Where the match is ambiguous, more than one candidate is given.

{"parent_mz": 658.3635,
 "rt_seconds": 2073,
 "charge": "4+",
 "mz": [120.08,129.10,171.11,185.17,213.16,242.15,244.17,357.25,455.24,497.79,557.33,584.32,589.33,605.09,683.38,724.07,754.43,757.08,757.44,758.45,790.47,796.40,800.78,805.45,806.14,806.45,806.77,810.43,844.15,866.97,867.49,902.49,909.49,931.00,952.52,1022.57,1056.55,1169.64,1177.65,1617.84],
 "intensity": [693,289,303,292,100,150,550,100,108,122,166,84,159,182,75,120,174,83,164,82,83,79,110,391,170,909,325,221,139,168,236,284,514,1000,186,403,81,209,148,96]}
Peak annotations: 1177.65 -> y10, 589.33 -> y10 2+, 584.32 -> b5, 683.38 -> b6, 754.43 -> b7, 129.10 -> y1-H2O, 909.49 -> b17-H2O 2+, 120.08 -> imm F
Interpretation: IRGEQVALMNLDIPDGLMNKFKK
Est. probability: 0.60
Also possible: something else (prob. 0.40)
Looks chimeric with: IGALARPDDIFFTAELPK, charge 3, m/z 658.70; its peaks: 171.11 -> b2, 242.15 -> b3, 244.17 -> y2, 357.25 -> y3, 557.33 -> y5, 805.45 -> y7, 952.52 -> y8, 1022.57 -> b10, 1169.64 -> b11, 1617.84 -> b15

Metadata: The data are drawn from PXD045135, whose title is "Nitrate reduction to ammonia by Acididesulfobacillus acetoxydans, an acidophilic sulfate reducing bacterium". The sample is from Acididesulfobacillus acetoxydans. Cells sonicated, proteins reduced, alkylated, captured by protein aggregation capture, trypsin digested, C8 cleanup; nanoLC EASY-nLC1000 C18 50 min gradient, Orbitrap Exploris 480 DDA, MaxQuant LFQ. Experimental condition: strain: DSM 29876; material: cells; medium: anoxic basal medium with glycerol and yeast extract; time: mid-exponential phase; treatment: nitrate as electron acceptor (20 mM nitrate). Enzyme used for proteolysis: trypsin. Fragmentation: HCD; instrument: Orbitrap Exploris 480.